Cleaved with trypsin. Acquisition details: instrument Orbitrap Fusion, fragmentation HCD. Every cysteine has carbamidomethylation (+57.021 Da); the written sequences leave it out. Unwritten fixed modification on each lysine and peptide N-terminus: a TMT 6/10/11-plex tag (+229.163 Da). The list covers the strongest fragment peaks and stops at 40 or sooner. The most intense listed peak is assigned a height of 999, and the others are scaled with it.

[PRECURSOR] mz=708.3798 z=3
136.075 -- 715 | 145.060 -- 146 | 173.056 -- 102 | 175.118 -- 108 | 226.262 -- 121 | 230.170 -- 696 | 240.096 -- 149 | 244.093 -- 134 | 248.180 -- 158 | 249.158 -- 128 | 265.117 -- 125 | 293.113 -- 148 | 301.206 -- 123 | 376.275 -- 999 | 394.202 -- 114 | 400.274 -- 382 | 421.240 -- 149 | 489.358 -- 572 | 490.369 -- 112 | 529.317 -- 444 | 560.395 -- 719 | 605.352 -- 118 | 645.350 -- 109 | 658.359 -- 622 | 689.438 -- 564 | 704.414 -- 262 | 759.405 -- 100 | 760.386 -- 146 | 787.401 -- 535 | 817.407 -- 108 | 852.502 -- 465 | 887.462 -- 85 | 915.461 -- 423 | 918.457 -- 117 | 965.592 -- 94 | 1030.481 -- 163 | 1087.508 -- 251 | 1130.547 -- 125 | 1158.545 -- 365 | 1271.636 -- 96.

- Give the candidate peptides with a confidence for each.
  * AVEEEQN[Deamidated]GALYEAIK [almost certain, 99%]

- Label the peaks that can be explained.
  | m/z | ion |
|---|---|
| 136.075 | immonium Y |
| 145.060 | N[Deamidated]G-CO internal |
| 173.056 | N[Deamidated]G internal |
| 230.170 | tag ion |
| 244.093 | QN[Deamidated] internal |
| 265.117 | YE-CO internal |
| 293.113 | YE internal |
| 301.206 | b1 |
| 376.275 | y1 |
| 400.274 | b2 |
| 489.358 | y2 |
| 529.317 | b3 |
| 560.395 | y3 |
| 658.359 | b4 |
| 689.438 | y4 |
| 759.405 | a5 |
| 787.401 | b5 |
| 852.502 | y5 |
| 887.462 | a6 |
| 915.461 | b6 |
| 965.592 | y6 |
| 1030.481 | b7 |
| 1087.508 | b8 |
| 1130.547 | a9 |
| 1158.545 | b9 |
| 1271.636 | b10 |

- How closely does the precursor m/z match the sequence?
  With a calculated m/z of 708.3806, the error comes to -1.1 ppm.